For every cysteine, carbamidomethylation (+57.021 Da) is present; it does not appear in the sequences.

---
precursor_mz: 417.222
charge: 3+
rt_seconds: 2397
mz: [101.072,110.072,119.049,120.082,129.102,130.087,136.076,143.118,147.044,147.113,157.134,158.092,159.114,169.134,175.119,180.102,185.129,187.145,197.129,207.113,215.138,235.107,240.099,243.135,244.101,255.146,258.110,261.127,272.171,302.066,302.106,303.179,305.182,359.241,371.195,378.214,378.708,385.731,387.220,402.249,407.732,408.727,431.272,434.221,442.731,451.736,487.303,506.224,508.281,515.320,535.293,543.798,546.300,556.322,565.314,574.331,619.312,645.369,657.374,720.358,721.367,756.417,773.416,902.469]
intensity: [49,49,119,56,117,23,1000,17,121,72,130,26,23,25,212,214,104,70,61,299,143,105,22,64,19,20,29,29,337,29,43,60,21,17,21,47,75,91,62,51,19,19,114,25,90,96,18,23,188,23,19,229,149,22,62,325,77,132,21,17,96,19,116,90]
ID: YALEQVDKQR (prob. 99%)
PTMs: none; Molecular formula: C54H88N16O18; Monoisotopic mass: 1248.6463 Da; Bonds covered: 9 of 9; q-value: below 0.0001; Organism: Liquorilactobacillus hordei; Order not fixed by the main ion series: none
Annotated peaks:
| m/z | ion |
|---|---|
| 175.119 | y1 +R |
| 303.179 | y2 +Q |
| 431.272 | y3 +K |
| 546.300 | y4 +D |
| 645.369 | y5 +V |
| 387.220 | y6++ +Q |
| 902.469 | y7 +E |
| 451.736 | y7++ |
| 508.281 | y8++ +L |
| 543.798 | y9++ +A |
| 235.107 | b2 +YA |
| 158.092 | y1-NH3 |
| 378.214 | y6-H2O++ |
| 378.708 | y6-NH3++ |
| 442.731 | y7-H2O++ |
| 207.113 | a2 |
| 157.134 | int(AL-CO) |
| 185.129 | int(AL) |
| 215.138 | int(LE-CO) |
| 240.099 | int(EQ-H2O) |
| 243.135 | int(LE) |
| 258.110 | int(EQ) |
| 371.195 | int(LEQ) |
| 101.072 | immonium Q |
| 136.076 | immonium Y |

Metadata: Experimental condition: organism: Liquorilactobacillus hordei; strain: TMW 1.1822; material: whole culture cells; treatment: none (single culture); time: 10 hour; medium: water kefir medium. The proteins were cleaved with trypsin. The spectra come from Q Exactive HF, and fragmentation was by HCD.